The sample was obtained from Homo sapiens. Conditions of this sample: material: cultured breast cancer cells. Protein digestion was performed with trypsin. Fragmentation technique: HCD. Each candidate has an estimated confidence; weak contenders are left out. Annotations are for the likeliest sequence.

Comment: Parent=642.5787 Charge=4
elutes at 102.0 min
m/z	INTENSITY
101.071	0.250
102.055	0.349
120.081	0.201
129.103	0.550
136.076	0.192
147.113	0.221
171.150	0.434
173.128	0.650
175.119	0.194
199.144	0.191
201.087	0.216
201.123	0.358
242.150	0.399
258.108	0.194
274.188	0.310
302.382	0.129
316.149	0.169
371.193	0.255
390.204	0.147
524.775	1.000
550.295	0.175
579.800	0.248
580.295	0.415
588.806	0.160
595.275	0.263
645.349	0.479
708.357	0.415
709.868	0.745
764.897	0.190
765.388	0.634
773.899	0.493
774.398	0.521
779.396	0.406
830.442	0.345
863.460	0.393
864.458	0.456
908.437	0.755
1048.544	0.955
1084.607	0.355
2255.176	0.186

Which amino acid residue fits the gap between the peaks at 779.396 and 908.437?
Peak-to-peak difference 129.041; matches glutamate (E), residue mass 129.043.

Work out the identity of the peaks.
m/z 175.119: y1+
m/z 274.188: y2+
m/z 550.295: y4+
m/z 864.458: y7+
m/z 1048.544: y9+
m/z 524.775: y9++
m/z 588.806: y10++
m/z 645.349: y11++
m/z 709.868: y12++
m/z 773.899: y13++
m/z 830.442: y14++
m/z 595.275: b5+
m/z 708.357: b6+
m/z 779.396: b7+
m/z 390.204: b7++
m/z 908.437: b8+
m/z 765.388: b20+++
m/z 579.800: y10-H2O++
m/z 580.295: y10-NH3++
m/z 764.897: y13-H2O++
m/z 201.087: internal AE
m/z 242.150: internal LQ
m/z 258.108: internal QE
m/z 371.193: internal ELQ
m/z 101.071: imm(Q)
m/z 102.055: imm(E)
m/z 120.081: imm(F)
m/z 136.076: imm(Y)
m/z 774.398: y13++ isotope

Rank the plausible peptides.
KYSDTIAELQELQPSAKDFEVR
Estimated confidence: 0.99

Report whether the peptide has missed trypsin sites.
The chain stayed uncut after K1 and K17, which makes 2.

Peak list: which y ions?
y1, y2, y4, y7, y9, y10, y11, y12, y13 and y14.

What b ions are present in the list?
b5, b6, b7, b8 and b20.